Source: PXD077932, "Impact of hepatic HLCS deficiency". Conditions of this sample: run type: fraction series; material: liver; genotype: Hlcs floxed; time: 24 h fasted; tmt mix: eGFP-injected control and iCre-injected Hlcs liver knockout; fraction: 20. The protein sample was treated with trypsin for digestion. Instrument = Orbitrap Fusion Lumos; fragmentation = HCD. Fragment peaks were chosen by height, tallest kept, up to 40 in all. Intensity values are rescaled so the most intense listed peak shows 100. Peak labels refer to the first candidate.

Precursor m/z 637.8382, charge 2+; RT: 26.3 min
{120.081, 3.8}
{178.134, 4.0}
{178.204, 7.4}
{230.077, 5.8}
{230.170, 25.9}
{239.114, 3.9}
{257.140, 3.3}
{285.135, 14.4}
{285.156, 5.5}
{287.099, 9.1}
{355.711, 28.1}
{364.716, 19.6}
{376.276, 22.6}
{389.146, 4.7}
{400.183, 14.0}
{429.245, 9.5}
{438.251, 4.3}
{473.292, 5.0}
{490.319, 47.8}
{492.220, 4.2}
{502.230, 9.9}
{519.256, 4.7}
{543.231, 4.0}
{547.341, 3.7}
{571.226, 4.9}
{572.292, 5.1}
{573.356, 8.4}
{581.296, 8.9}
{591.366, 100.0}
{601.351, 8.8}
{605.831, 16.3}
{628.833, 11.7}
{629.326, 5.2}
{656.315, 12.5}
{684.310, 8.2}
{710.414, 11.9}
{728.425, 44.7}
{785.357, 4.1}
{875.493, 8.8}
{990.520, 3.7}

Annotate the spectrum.
| m/z | ion |
|---|---|
| 120.08 | imm(F) |
| 230.08 | int ND |
| 230.17 | tag ion |
| 239.11 | int HT |
| 257.14 | int FH-CO |
| 285.14 | int FH |
| 285.16 | b3+ |
| 287.10 | int GND |
| 355.71 | y4-H2O++ |
| 364.72 | y4++ |
| 376.28 | y1+ |
| 400.18 | b4+ |
| 429.25 | y5-H2O++ |
| 438.25 | y5++ |
| 473.29 | y2-NH3+ |
| 490.32 | y2+ |
| 572.29 | y8-H2O++ |
| 573.36 | y3-H2O+ |
| 581.30 | y8++ |
| 591.37 | y3+ |
| 628.83 | prec-H2O++ |
| 629.33 | prec-NH3++ |
| 656.32 | a6+ |
| 684.31 | b6+ |
| 710.41 | y4-H2O+ |
| 728.43 | y4+ |
| 785.36 | b7+ |
| 875.49 | y5+ |
| 990.52 | y6+ |

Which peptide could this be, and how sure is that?
LGNDFHTNK[+229.1629]
How sure: firm

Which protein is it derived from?
Small ribosomal subunit protein eS17 (Rps17, P63276), residues 24 to 32.

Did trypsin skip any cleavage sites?
No site was missed.